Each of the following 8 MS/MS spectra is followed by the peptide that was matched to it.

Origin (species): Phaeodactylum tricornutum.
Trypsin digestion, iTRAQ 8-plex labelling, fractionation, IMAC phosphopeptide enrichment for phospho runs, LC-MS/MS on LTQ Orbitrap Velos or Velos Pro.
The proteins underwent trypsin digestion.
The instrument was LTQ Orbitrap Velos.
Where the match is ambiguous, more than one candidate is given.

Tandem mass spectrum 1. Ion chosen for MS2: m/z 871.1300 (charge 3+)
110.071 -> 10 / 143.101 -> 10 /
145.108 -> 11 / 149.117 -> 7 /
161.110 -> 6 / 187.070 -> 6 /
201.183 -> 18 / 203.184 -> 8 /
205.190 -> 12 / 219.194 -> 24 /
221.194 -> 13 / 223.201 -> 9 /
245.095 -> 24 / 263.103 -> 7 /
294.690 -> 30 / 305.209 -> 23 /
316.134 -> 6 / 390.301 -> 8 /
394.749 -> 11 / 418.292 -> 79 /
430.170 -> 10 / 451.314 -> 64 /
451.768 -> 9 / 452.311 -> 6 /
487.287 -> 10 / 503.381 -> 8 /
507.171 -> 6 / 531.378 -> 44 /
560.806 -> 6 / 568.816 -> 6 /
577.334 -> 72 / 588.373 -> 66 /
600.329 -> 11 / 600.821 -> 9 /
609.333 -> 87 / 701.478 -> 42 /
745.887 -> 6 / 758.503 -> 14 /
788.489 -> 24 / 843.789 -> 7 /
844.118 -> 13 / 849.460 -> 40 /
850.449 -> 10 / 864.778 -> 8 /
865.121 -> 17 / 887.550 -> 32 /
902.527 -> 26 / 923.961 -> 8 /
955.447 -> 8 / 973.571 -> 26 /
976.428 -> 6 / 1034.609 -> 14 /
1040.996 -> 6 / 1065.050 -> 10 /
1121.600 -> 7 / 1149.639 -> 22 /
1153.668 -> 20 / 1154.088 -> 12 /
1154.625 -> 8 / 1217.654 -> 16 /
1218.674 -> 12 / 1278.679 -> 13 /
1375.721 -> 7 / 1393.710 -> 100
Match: (+304.21)-LLGLGEFDEDPM(+15.99)ANSLHK(+304.21) selected as M+1
ID confidence: 0.98
Lower-ranked matches: n/a
Elemental formula: C101[13C]14H184N28[15N]2O36S
Bonds covered: 15 of 17
Protein match: Aminoacyl-transfer RNA synthetases class-II family profile domain-containing protein (PHATRDRAFT_44902, B7FW24)
Residues the ladder does not order: G3-L4, S15-L16
Peaks accounted for:
immonium H: 110.071
internal GE: 187.070
internal PM(+15.99): 245.095
internal FD: 263.103
y_2^2+: 294.690
intact tag: 305.209
a_1: 390.301
y_4^2+: 394.749
b_1: 418.292
internal PM(+15.99)AN: 430.170
y_1: 451.314
y_5^2+: 451.768
y_6^2+: 487.287
a_2: 503.381
internal FDED: 507.171
b_2: 531.378
y_7^2+: 560.806
y_8-64^2+: 577.334
y_2: 588.373
y_8-18^2+: 600.329
y_8-17^2+: 600.821
y_8^2+: 609.333
b_4: 701.478
b_5: 758.503
y_4: 788.489
p-64^3+: 849.460
p-18^3+: 864.778
p-17^3+: 865.121
b_6: 887.550
y_5: 902.527
y_14^2+: 955.447
y_6: 973.571
b_7: 1034.609
b_8: 1149.639
y_8: 1217.654
b_9: 1278.679
b_10: 1393.710

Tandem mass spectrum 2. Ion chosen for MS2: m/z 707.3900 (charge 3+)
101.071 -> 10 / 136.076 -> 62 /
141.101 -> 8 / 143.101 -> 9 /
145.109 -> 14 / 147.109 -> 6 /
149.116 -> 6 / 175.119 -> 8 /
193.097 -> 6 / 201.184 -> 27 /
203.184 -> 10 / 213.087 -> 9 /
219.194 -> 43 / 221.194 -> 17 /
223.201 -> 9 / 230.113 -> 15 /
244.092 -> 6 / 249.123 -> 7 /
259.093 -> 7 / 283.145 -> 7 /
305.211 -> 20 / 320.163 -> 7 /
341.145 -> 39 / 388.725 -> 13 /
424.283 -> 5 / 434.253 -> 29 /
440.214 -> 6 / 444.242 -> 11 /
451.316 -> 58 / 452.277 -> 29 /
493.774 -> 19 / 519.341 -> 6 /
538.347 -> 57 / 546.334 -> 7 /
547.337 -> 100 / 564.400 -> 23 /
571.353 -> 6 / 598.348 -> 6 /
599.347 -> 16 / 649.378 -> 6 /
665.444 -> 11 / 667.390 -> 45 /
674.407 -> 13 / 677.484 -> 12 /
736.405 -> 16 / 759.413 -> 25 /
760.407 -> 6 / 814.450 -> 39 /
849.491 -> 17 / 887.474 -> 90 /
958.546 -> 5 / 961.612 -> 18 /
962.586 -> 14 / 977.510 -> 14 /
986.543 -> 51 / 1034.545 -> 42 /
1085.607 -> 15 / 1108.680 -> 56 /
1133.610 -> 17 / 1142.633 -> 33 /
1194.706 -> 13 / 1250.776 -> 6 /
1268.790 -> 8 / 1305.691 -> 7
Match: (+304.21)-EIPDQVVGYFQ(+0.98)SK(+304.21) selected as M+1
ID confidence: 0.90
Lower-ranked matches: n/a
Elemental formula: C83[13C]14H151N21[15N]2O29
Bonds covered: 11 of 12
Protein match: VWFA domain-containing protein (PTTT1_LOCUS27084, A0A8J9TED1)
Residues the ladder does not order: P3-D4
Peaks accounted for:
immonium Q: 101.071
immonium Y: 136.076
internal PD: 213.087
internal DQ: 244.092
intact tag: 305.211
internal PDQ: 341.145
b_1: 434.253
internal PDQV: 440.214
y_1: 451.316
a_2: 519.341
y_2: 538.347
b_2: 547.337
y_3-18: 649.378
y_3: 667.390
b_4: 759.413
y_4: 814.450
b_5: 887.474
a_6: 958.546
y_5: 977.510
b_6: 986.543
y_6: 1034.545
b_7: 1085.607
y_7: 1133.610
b_8: 1142.633
b_9: 1305.691

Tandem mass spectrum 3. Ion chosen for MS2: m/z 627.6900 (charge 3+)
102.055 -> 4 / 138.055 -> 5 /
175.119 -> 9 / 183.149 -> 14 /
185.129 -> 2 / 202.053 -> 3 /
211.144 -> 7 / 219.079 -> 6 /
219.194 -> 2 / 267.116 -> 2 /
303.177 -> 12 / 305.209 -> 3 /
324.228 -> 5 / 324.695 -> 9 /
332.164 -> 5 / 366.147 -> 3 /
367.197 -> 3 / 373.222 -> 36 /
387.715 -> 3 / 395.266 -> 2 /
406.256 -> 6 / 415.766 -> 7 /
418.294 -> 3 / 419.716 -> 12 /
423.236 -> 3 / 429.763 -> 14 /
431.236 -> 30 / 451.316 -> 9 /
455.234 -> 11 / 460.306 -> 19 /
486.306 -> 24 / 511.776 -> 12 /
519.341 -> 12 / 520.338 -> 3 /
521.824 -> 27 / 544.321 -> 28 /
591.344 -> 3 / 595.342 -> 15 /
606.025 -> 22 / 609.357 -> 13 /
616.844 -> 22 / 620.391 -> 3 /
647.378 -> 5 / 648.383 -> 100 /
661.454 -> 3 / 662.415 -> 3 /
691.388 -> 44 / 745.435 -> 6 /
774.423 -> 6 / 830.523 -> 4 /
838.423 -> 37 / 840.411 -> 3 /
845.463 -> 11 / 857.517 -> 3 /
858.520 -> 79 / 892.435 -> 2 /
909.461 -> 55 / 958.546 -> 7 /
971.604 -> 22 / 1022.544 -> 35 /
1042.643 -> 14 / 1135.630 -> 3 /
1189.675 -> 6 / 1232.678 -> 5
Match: (+304.21)-TLEPILAM(+15.99)FIQQR selected as M+1
ID confidence: 0.99
Lower-ranked matches: n/a
Elemental formula: C78[13C]7H142N21[15N]O23S
Bonds covered: 12 of 12
Protein match: assimilatory sulfite reductase (ferredoxin) (PHATRDRAFT_24374, B7FRM6)
Residues the ladder does not order: none
Peaks accounted for:
immonium E: 102.055
y_1: 175.119
internal PI-28: 183.149
internal LA: 185.129
internal PI: 211.144
internal AM(+15.99): 219.079
y_2: 303.177
internal PIL: 324.228
internal LAM(+15.99): 332.164
internal AM(+15.99)F: 366.147
y_6-64^2+: 387.715
internal PILA: 395.266
b_1: 406.256
y_6^2+: 419.716
y_7-64^2+: 423.236
y_3: 431.236
y_7^2+: 455.234
y_8^2+: 511.776
b_2: 519.341
y_4: 544.321
p-64^3+: 606.025
y_10^2+: 616.844
a_3: 620.391
b_3: 648.383
y_5: 691.388
b_4: 745.435
y_6-64: 774.423
a_5: 830.523
y_6: 838.423
y_7-64: 845.463
b_5: 858.520
y_7-17: 892.435
y_7: 909.461
y_8-64: 958.546
b_6: 971.604
y_8: 1022.544
b_7: 1042.643
y_9: 1135.630
b_8: 1189.675
y_10: 1232.678

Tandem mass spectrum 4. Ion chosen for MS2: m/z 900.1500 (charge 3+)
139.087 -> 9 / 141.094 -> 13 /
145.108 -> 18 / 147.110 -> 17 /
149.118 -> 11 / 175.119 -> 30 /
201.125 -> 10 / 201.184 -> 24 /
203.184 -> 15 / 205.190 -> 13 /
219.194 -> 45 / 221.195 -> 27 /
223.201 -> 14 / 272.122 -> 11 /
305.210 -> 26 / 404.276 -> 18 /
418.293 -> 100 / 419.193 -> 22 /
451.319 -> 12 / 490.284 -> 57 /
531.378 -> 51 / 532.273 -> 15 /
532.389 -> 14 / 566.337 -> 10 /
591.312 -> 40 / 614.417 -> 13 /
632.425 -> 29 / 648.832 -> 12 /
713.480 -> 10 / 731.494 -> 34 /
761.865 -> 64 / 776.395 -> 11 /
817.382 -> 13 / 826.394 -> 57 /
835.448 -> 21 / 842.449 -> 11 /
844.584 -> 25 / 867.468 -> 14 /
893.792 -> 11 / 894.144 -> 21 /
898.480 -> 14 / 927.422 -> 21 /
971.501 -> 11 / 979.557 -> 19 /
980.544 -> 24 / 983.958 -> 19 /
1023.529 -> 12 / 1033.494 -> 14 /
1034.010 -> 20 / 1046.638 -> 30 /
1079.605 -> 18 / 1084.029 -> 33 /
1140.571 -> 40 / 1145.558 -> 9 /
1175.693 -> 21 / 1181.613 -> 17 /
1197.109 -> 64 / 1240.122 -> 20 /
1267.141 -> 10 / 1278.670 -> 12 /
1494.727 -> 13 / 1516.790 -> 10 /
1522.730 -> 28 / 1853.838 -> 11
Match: (+304.21)-LITVLSDEPEDSDWK(+304.21)GER selected as M+1
ID confidence: 0.99
Lower-ranked matches: n/a
Elemental formula: C104[13C]14H189N29[15N]2O40
Bonds covered: 11 of 17
Protein match: cytochrome-b5 reductase (PTTT1_LOCUS42549, A0A8J9TCR6)
Residues the ladder does not order: S6-D7, P9-E10, S12-D13, W14-E17
Peaks accounted for:
y_1: 175.119
intact tag: 305.210
b_1: 418.293
y_5^2+: 490.284
b_2: 531.378
y_7^2+: 591.312
b_3-18: 614.417
b_3: 632.425
y_8^2+: 648.832
b_4-18: 713.480
b_4: 731.494
y_10^2+: 761.865
y_11-18^2+: 817.382
y_11^2+: 826.394
b_5: 844.584
p-18^3+: 893.792
p-17^3+: 894.144
y_13^2+: 927.422
y_5: 979.557
y_14^2+: 983.958
y_15^2+: 1033.494
b_7: 1046.638
y_16^2+: 1084.029
y_17^2+: 1140.571
b_8: 1175.693
y_7: 1181.613
b_11: 1516.790
y_10: 1522.730
y_13: 1853.838

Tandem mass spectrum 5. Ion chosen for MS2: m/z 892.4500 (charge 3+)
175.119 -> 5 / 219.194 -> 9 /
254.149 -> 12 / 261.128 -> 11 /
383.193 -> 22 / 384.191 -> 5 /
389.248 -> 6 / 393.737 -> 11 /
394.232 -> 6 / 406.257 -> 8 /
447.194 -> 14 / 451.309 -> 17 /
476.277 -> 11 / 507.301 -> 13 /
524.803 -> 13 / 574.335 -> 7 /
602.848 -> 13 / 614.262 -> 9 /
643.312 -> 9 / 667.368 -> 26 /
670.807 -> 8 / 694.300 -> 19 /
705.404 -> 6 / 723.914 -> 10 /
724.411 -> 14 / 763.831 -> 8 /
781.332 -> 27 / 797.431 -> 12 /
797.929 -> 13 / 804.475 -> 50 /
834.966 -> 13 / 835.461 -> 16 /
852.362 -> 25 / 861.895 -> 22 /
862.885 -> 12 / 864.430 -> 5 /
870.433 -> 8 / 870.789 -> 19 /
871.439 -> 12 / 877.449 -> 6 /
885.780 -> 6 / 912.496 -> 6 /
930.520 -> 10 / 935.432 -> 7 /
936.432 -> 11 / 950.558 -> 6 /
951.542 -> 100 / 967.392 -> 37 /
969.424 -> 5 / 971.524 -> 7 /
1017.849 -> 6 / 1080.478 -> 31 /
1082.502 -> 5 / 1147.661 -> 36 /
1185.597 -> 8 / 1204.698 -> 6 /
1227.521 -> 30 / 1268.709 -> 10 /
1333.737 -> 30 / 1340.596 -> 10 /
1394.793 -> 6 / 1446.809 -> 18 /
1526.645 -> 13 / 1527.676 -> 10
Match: (+304.21)-TTPTVFPVGEIM(+15.99)LDASSSDTER selected as M+2
ID confidence: 0.99
Lower-ranked matches: n/a
Elemental formula: C107[13C]7H185N28[15N]O42S
Bonds covered: 15 of 21
Protein match: Uncharacterized protein (PTTT1_LOCUS36682, A0A8J9X4S2)
Residues the ladder does not order: P3-T4, P7-V8, S17-E21
Peaks accounted for:
y_1: 175.119
internal PVG: 254.149
internal IM(+15.99): 261.128
internal PVGE: 383.193
b_1: 406.257
b_2: 507.301
y_11^2+: 614.262
internal PVGEIM(+15.99): 643.312
y_12^2+: 670.807
y_6: 694.300
b_4: 705.404
y_14^2+: 763.831
y_7: 781.332
b_5: 804.475
y_8: 852.362
y_16^2+: 861.895
p-18^3+: 885.780
y_17^2+: 935.432
b_6: 951.542
y_9: 967.392
y_10: 1080.478
b_8: 1147.661
b_9: 1204.698
y_11: 1227.521
b_10: 1333.737
y_12: 1340.596
b_11: 1446.809
y_14: 1526.645

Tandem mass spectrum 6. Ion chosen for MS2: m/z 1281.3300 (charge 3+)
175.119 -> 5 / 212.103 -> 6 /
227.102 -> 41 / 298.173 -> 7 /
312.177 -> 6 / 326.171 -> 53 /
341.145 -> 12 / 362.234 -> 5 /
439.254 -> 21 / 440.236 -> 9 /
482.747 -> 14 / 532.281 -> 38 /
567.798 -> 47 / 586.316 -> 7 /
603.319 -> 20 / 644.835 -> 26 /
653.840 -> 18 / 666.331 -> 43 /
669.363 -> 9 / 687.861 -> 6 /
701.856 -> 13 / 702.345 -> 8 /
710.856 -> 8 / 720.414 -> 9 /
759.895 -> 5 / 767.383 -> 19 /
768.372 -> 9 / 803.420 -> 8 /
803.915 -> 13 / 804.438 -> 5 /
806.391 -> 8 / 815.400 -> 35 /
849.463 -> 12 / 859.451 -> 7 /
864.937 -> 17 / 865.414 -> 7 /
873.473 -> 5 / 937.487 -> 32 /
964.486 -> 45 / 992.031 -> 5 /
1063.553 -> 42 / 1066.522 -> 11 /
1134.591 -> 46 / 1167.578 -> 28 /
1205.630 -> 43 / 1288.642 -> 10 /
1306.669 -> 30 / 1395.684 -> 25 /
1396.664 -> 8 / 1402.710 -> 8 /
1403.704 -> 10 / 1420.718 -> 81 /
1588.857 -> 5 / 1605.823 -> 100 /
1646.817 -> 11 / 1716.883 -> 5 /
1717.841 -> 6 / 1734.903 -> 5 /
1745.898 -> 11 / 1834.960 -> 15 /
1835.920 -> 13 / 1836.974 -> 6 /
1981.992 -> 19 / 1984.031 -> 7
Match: (+304.21)-GGTSIEDVAATNPEVIFTQPIDITEGLTPEGAHR selected as M+2
ID confidence: 0.90
Lower-ranked matches: (+304.21)-GGTSIEDVAATNPEVIFTQ(+0.98)PIDITEGLTPEGAHR selected as M+1, 0.05
Either deamidation, or the instrument picked a heavier isotope.
Elemental formula: C160[13C]7H267N44[15N]O58
Bonds covered: 22 of 33
Protein match: Succinate--CoA ligase [ADP-forming] subunit beta, mitochondrial (PHATRDRAFT_26921, B7FXA2)
Residues the ladder does not order: G2-I5, P13-E14, F17-Q19, P20-I21, D22-I23, G26-L27, P29-E30, G31-A32
Peaks accounted for for the first candidate:
y_1: 175.119
internal NP: 212.103
internal PE: 227.102
y_2: 312.177
internal PEV: 326.171
internal NPE: 341.145
b_1: 362.234
internal PEVI: 439.254
y_4: 440.236
y_6: 666.331
b_5: 720.414
y_7: 767.383
y_15^2+: 803.420
y_15^2+ isotope: 803.915
b_6: 849.463
y_9: 937.487
b_7: 964.486
b_8: 1063.553
y_10: 1066.522
b_9: 1134.591
y_11: 1167.578
b_10: 1205.630
b_11: 1306.669
y_13: 1395.684
b_12-18: 1402.710
b_12-17: 1403.704
b_12: 1420.718
y_15: 1605.823
b_14: 1646.817
b_15: 1745.898
y_18: 1981.992

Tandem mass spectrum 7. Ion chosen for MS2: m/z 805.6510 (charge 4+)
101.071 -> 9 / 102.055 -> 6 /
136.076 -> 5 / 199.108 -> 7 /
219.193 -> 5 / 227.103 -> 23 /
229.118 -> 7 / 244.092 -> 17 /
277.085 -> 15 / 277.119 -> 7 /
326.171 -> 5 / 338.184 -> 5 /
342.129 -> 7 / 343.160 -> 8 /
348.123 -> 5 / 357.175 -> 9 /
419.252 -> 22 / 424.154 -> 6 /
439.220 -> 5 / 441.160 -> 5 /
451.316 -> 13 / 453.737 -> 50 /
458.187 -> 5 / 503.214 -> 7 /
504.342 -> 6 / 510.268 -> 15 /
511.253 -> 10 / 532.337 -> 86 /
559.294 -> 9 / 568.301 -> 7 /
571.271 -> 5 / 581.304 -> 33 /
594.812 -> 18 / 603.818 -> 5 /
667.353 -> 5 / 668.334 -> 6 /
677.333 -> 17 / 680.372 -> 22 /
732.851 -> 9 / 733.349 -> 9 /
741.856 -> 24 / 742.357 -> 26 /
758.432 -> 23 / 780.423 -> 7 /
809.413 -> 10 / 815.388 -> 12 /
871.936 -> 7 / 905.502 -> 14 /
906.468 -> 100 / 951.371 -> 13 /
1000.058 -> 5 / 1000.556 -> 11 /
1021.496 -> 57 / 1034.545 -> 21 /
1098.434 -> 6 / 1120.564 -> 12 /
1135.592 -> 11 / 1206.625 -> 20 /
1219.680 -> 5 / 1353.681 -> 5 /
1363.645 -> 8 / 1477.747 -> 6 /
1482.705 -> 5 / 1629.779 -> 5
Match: (+304.21)-NIPEFETAM(+15.99)EFILDQVDPEVAATYR selected as M+1
ID confidence: 0.99
Lower-ranked matches: n/a
Elemental formula: C137[13C]7H220N33[15N]O47S
Bonds covered: 19 of 24
Protein match: YdbS-like PH domain-containing protein (PTTT1_LOCUS22544, A0A8J9X4Q9)
Residues the ladder does not order: P3-E4, D14-Q15, A22-T23, Y24-R25
Peaks accounted for:
immonium Q: 101.071
immonium E: 102.055
immonium Y: 136.076
internal PE-28: 199.108
internal PE: 227.103
internal LD: 229.118
internal DQ: 244.092
internal M(+15.99)E: 277.085
internal EF: 277.119
internal PEV: 326.171
y_2: 338.184
internal DPE: 342.129
internal DQV: 343.160
internal AM(+15.99)E: 348.123
internal LDQ: 357.175
b_1: 419.252
internal M(+15.99)EF: 424.154
y_8^2+: 453.737
internal DQVD: 458.187
internal PEFE: 503.214
a_2: 504.342
y_4: 510.268
y_9^2+: 511.253
b_2: 532.337
y_5: 581.304
y_6: 680.372
b_4: 758.432
y_7: 809.413
b_5: 905.502
y_8: 906.468
y_9: 1021.496
b_6: 1034.545
y_10: 1120.564
b_7: 1135.592
b_8: 1206.625
b_9: 1353.681
y_12: 1363.645
b_10: 1482.705
b_11: 1629.779

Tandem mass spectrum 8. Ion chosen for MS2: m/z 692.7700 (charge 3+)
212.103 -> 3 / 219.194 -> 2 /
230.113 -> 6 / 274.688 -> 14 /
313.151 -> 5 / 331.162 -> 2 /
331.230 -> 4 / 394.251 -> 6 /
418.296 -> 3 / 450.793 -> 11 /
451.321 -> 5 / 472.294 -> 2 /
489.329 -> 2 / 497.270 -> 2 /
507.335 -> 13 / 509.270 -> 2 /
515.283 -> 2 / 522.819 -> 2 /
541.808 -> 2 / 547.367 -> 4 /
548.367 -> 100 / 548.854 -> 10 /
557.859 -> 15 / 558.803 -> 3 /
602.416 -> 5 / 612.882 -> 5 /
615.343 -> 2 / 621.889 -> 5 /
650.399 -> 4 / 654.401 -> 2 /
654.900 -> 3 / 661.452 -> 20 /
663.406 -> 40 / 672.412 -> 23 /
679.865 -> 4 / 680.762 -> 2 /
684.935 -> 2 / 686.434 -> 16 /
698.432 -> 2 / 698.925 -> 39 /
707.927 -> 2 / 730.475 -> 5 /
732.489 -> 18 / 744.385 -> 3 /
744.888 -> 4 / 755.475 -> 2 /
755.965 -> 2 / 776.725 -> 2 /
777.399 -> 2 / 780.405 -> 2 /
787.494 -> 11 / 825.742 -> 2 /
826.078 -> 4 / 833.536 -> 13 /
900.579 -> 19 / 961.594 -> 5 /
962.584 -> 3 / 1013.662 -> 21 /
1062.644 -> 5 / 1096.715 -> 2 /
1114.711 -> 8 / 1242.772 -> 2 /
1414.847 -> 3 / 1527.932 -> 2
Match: (+304.21)-LAIQGLLTQTALPK(+304.21) selected as M+1
ID confidence: 0.99
Lower-ranked matches: n/a
Elemental formula: C81[13C]14H167N23[15N]2O25
Bonds covered: 13 of 13
Protein match: acetyl-CoA C-acyltransferase (PTTT1_LOCUS8188, A0A8J9SFU2)
Residues the ladder does not order: none
Peaks accounted for:
internal TQ-18: 212.103
internal TQ: 230.113
y_2^2+: 274.688
internal TQT-18: 313.151
internal TQT: 331.162
y_3^2+: 331.230
b_1: 418.296
y_1: 451.321
y_6-18^2+: 472.294
b_2: 489.329
y_7-18^2+: 522.819
y_2: 548.367
b_3: 602.416
y_3: 661.452
p-18^3+: 686.434
b_4: 730.475
y_4: 732.489
b_5: 787.494
y_5: 833.536
b_6: 900.579
y_6: 961.594
b_7: 1013.662
y_7: 1062.644
b_8: 1114.711
b_9: 1242.772
b_11: 1414.847
b_12: 1527.932